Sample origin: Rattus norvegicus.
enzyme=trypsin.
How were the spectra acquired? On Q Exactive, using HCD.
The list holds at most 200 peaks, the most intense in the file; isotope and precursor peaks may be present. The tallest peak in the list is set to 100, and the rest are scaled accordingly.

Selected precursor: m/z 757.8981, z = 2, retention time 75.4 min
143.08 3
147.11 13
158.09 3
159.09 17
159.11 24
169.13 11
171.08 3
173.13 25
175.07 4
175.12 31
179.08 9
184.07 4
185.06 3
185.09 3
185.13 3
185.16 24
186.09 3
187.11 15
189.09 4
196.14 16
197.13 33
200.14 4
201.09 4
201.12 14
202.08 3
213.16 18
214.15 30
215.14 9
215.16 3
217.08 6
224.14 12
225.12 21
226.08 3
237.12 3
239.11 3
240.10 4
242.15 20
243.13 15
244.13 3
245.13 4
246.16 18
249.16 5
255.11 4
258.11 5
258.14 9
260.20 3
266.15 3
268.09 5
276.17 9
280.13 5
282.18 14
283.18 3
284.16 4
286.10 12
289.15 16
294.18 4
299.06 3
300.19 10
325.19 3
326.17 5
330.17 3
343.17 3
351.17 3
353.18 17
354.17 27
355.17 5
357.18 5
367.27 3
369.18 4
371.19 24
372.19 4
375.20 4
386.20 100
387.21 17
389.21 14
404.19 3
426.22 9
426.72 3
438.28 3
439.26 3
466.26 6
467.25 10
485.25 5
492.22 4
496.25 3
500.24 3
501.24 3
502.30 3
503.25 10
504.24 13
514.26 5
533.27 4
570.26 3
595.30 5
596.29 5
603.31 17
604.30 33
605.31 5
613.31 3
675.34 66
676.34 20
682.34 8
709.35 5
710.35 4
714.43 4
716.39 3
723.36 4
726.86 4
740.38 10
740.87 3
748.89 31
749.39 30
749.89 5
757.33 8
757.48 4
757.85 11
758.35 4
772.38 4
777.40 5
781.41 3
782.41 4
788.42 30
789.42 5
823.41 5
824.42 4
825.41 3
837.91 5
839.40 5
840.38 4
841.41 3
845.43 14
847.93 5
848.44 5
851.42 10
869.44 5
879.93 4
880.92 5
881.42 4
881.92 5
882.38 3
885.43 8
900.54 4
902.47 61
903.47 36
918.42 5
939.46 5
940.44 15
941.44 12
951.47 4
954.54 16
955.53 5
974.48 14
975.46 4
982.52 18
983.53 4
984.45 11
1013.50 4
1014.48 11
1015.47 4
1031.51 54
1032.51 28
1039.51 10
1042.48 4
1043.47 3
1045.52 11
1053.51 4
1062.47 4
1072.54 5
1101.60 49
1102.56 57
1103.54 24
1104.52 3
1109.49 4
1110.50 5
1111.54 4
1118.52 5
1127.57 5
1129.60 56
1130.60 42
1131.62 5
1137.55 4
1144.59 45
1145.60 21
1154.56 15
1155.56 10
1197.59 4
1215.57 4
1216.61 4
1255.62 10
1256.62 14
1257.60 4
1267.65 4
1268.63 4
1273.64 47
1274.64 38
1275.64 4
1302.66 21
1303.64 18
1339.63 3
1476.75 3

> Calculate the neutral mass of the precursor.
Taking the proton mass 1.00728 off the m/z and then multiplying by 2 gives 1513.782 Da.

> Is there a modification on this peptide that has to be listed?
Modifications to report: none.

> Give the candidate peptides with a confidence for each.
QLELENLATQEAR
ID confidence: 90%
Close rivals: none found

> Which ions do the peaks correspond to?
* 175.12 = y1
* 246.16 = y2
* 375.20 = y3
* 503.25 = y4
* 604.30 = y5
* 675.34 = y6
* 788.42 = y7
* 902.47 = y8
* 1031.51 = y9
* 1144.59 = y10
* 1273.64 = y11
* 242.15 = b2
* 371.19 = b3
* 613.31 = b5
* 158.09 = y1-NH3
* 485.25 = y4-H2O
* 386.20 = y7-NH3++
* 1013.50 = y9-H2O
* 1014.48 = y9-NH3
* 1127.57 = y10-NH3
* 1255.62 = y11-H2O
* 224.14 = b2-H2O
* 225.12 = b2-NH3
* 353.18 = b3-H2O
* 354.17 = b3-NH3
* 466.26 = b4-H2O
* 467.25 = b4-NH3
* 595.30 = b5-H2O
* 596.29 = b5-NH3
* 709.35 = b6-H2O
* 214.15 = a2
* 748.89 = precursor-H2O++
* 185.13 = int. LA
* 201.09 = int. EA
* 215.14 = int. LE-CO
* 240.10 = int. QE-H2O
* 243.13 = int. LE
* 258.11 = int. QE
* 357.18 = int. LEN
* 215.16 = a2 isotope
* 244.13 = int. LE isotope
* 355.17 = b3-NH3 isotope
* 605.31 = y5 isotope
* 676.34 = y6 isotope
* 710.35 = b6-H2O isotope
* 749.39 = precursor-H2O++ isotope
* 749.89 = precursor-H2O++ 2nd isotope
* 789.42 = y7 isotope
* 903.47 = y8 isotope
* 1015.47 = y9-NH3 isotope
* 1032.51 = y9 isotope
* 1145.60 = y10 isotope
* 1256.62 = y11-H2O isotope
* 1274.64 = y11 isotope
* 1275.64 = y11 2nd isotope